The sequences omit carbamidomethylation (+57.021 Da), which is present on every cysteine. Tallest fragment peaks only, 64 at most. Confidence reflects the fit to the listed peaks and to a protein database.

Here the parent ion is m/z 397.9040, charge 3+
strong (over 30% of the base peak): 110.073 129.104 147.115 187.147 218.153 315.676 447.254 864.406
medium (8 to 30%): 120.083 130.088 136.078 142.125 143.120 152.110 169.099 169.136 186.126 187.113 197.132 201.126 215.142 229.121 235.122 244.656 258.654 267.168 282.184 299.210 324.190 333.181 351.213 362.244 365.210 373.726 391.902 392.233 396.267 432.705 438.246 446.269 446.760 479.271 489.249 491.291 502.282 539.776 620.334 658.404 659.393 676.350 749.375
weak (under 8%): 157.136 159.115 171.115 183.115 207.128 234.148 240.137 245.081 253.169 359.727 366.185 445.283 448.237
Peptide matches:
  KGIPHNVLN(deam)AK [confident]
Mods: deamidation on N9; Monoisotopic mass: 1190.6772 Da; Precursor mass error: +10.9 ppm; Cleavages seen: 9 of 10; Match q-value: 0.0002; From protein: Protein translocase subunit SecA (secA, A0A2X0R1Y7); Location: 451-461; Protein's organism: Brochothrix thermosphacta
Interpreted peaks:
immonium H 110.073
y1-H2O 129.104
y1-NH3 130.088
y1 147.115
b2-NH3 169.099
b2 186.126
y2-NH3 201.126
y2 218.153
b5-NH3^2 258.654
b5^2 267.168
b3-NH3 282.184
b3 299.210
b6-NH3^2 315.676
b6^2 324.190
y3 333.181
b7-NH3^2 365.210
b7^2 373.726
parent-H2O^3 391.902
parent-NH3^3 392.233
b4 396.267
y4 446.269
y8^2 447.254
internal PHNV 448.237
b9-NH3^2 479.271
y6 659.393
internal PHNVLN(deam) 676.350

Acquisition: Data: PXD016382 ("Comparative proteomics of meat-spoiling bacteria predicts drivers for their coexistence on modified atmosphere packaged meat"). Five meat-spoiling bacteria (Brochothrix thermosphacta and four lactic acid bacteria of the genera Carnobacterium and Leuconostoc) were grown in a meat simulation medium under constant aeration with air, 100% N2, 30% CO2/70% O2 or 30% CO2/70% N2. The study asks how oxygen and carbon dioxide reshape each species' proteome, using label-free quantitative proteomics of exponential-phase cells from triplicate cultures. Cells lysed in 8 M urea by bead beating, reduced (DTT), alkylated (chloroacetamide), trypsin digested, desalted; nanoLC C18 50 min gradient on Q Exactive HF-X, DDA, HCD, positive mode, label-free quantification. Conditions of this sample: material: bacterial cells; medium: meat simulation medium; time: exponential growth phase. Proteins were subjected to digestion with trypsin. Instrument = Q Exactive HF-X; fragmentation = HCD.